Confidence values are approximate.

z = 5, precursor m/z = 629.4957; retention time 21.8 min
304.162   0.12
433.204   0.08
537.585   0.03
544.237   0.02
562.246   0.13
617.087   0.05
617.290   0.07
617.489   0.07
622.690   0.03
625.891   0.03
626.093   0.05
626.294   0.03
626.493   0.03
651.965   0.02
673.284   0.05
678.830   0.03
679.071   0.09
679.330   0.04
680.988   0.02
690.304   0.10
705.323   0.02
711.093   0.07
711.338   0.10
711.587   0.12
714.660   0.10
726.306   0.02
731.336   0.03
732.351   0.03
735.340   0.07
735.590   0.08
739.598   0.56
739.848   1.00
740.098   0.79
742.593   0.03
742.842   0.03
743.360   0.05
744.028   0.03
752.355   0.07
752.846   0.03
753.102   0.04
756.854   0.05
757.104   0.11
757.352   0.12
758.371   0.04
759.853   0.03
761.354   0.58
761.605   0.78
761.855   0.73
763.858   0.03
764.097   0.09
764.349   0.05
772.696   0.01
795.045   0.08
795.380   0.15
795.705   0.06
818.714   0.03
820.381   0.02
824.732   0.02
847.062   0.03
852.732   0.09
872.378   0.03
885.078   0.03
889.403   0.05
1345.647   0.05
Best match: TSNERPGSGQGQGRDRDTQNLQAQEEER - 90%
Chemical formula: C121H199N47O52
Calculated mass: 3142.4372 Da
Explained intensity: 18%
Cleavages seen: 11 of 27
Protein's organism: Homo sapiens
Neutral mass: 3142.442 Da
Annotated peaks: 795.380 (b22+++ iso1); 562.246 (y4); 304.162 (y2); 714.660 (b20+++); 690.304 (y5); 852.732 (y23+++); 433.204 (y3); 795.045 (b22+++); 752.355 (b21+++); 764.349 (b15++); 626.093 (parent-NH3^5); 1345.647 (y11); 673.284 (y5-NH3); 889.403 (y7); 626.294 (parent-NH3^5 iso1); 626.493 (parent-NH3^5 iso2); 625.891 (parent-H2O^5); 872.378 (y7-NH3); 818.714 (b23+++); 820.381 (y22+++); 544.237 (y4-H2O)

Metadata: The sample is from Homo sapiens. Experimental condition: strain: U2OS; treatment: hydroxyurea; time: 24 h; extract: His10-SUMO-2 conjugate purification (denaturing). The protein sample was treated with trypsin for digestion. The data were collected using HCD fragmentation.